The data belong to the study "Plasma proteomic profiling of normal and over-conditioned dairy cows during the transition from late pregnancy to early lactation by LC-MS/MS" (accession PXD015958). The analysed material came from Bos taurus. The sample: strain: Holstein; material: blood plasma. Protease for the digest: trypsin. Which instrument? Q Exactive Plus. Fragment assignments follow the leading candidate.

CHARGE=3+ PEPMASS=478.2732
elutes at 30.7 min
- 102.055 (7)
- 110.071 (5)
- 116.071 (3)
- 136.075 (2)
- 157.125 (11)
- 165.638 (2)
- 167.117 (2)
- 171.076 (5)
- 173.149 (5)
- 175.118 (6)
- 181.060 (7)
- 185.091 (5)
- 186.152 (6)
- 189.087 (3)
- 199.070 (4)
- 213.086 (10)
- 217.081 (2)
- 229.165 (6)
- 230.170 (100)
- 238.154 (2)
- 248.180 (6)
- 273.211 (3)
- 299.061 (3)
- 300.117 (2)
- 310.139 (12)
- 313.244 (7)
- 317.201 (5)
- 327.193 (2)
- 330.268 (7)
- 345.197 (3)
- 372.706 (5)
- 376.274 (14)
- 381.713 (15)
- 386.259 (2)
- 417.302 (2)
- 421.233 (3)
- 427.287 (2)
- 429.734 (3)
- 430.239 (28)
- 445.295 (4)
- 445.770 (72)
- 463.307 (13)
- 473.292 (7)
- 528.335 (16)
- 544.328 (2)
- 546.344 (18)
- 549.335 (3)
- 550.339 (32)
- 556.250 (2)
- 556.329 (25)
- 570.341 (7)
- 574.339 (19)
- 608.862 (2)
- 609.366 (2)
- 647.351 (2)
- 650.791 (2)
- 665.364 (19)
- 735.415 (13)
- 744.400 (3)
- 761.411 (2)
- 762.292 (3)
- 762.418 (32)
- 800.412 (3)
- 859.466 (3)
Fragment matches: whole tag at 230.170, y5 at 762.418, y3 at 550.339, y6^2+ at 430.239, b3-18 at 556.329, b3 at 574.339, y4 at 665.364, a3 at 546.344, y5^2+ at 381.713, y1 at 376.274, y2 at 463.307, int PPD at 310.139, int PD at 213.086, a1 at 102.055, y5-18^2+ at 372.706, int PD-28 at 185.091, b2-18 at 199.070, y2-18 at 445.295, y6 at 859.466, y5-18 at 744.400, a2 at 189.087, y6-18^2+ at 421.233, int PDS at 300.117, y4-18 at 647.351, y7^2+ isotope at 609.366, b4-18^2+ at 327.193, y7^2+ at 608.862, b2 at 217.081
Top hit: ESK(tmt)PPDSSK(tmt) (0.99)
Mods: a TMT 6/10/11-plex tag on K3 and a TMT 6/10/11-plex tag on K9
Elemental formula: C56[13C]8H107N13[15N]2O21
Monoisotopic mass: 1431.7975 Da
Precursor error: +0.2 ppm
Matched intensity: 62%
Protein match: Serotransferrin (TF, Q29443)
Position in protein: 351-359
Observed mass: 1431.798 Da
Order not fixed by the main ion series: E1-S2